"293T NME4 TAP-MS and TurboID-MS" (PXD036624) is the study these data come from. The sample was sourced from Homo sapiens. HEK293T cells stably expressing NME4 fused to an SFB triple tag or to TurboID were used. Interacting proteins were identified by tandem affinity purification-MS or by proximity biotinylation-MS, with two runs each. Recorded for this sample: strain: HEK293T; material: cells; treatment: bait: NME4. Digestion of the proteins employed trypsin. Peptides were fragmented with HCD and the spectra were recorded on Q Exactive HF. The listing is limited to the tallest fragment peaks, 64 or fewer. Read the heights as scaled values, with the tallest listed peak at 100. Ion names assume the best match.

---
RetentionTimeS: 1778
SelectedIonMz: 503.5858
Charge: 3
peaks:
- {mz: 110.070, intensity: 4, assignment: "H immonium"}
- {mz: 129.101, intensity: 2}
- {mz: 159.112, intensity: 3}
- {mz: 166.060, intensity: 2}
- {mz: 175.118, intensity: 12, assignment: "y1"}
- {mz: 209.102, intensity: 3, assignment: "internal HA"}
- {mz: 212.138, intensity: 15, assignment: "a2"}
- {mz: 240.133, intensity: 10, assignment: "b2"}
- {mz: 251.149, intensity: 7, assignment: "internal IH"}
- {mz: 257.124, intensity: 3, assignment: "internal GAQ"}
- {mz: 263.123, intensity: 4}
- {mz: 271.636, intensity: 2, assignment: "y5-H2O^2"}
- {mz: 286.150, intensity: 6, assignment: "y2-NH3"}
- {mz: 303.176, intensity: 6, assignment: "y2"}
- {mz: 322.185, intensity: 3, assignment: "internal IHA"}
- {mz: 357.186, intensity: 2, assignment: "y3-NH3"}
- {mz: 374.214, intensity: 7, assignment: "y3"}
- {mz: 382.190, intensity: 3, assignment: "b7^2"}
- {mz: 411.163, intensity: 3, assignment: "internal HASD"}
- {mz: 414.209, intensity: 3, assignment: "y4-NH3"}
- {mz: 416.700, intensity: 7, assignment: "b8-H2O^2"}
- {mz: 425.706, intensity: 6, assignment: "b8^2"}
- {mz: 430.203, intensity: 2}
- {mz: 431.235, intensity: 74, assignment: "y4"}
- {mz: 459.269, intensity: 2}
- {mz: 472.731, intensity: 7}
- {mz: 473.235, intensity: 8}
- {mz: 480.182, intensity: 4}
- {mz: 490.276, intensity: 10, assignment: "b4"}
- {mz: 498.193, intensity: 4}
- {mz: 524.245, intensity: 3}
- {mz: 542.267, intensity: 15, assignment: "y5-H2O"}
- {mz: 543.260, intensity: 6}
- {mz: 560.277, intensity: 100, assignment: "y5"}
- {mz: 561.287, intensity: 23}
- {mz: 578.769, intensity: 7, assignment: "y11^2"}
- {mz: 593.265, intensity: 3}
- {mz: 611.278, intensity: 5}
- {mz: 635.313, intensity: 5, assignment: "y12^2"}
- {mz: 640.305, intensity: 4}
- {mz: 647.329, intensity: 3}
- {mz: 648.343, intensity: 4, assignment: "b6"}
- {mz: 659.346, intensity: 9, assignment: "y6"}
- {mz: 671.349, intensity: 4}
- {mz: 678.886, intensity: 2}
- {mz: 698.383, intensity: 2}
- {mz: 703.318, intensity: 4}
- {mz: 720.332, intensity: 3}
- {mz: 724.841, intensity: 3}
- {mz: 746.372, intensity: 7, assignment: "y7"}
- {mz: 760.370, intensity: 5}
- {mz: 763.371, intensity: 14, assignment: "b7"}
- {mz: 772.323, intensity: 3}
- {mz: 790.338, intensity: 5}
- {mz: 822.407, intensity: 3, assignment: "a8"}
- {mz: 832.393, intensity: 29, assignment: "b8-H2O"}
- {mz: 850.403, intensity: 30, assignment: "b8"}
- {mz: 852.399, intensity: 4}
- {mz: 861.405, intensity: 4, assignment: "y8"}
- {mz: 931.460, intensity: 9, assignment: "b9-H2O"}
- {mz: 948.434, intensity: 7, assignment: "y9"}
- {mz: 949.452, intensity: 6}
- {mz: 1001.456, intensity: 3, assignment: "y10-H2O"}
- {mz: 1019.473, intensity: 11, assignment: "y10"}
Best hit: [+26.0157]-NVIHASDSVEGAQR 0.85
Calculated mass: 1507.7379 Da
Backbone bonds with an ion: 12 of 13
Protein match: Nucleoside diphosphate kinase, mitochondrial (NME4, O00746)
Location: 148-161
Taxon: Homo sapiens
Precursor neutral mass: 1507.736 Da
Order not shown by the fragments: N1-V2